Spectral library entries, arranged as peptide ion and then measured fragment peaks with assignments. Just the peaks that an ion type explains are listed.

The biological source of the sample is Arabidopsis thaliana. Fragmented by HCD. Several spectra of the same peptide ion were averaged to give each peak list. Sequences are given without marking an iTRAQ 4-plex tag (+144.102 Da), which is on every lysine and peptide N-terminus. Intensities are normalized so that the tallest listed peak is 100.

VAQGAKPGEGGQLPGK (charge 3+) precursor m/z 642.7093
mz=145.11 int=100 <cleaved tag>
mz=291.22 int=43 <y1+>
mz=348.24 int=24 <y2+>
mz=244.18 int=18 <b1+>
mz=216.18 int=15 <a1+>
mz=422.27 int=13 <b6++>
mz=1083.59 int=10 <y10+>
mz=401.27 int=9 <internal GAK>
mz=558.37 int=8 <y4+>
mz=443.27 int=8 <b3+>
mz=571.33 int=6 <b5+>
mz=526.22 int=5 <internal PGEGGQ>
mz=563.83 int=5 <b9++>
mz=415.28 int=4 <a3+>
mz=620.85 int=4 <b11++>
Match confidence: firm, 99%